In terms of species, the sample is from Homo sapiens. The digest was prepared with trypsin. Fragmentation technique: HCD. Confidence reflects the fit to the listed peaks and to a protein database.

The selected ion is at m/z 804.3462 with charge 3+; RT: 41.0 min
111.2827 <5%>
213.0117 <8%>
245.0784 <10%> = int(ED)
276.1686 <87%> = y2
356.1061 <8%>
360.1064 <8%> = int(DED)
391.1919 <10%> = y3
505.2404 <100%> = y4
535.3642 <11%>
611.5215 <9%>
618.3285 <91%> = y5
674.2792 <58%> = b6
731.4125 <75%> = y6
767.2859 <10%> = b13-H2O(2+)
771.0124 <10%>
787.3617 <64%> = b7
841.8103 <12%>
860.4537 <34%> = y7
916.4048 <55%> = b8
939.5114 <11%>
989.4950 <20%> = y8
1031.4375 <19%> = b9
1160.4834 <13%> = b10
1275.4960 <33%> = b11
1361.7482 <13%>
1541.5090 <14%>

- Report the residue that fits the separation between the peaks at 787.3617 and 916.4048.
  Subtraction gives 129.0431, which matches the residue mass of glutamate (E) (129.0426).

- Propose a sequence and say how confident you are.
  1. REEGSDIEDEDM(+15.99)EELLNDTR | secure, 99%

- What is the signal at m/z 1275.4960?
  For m/z 1275.4960, the assignment is b11: the first 11 residues (REEGSDIEDED), charge 1+.

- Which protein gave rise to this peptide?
  ATP-dependent RNA helicase DDX55 (DDX55, Q8NHQ9), residues 540 to 559.

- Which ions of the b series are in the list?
  b6, b7, b8, b9, b10 and b11.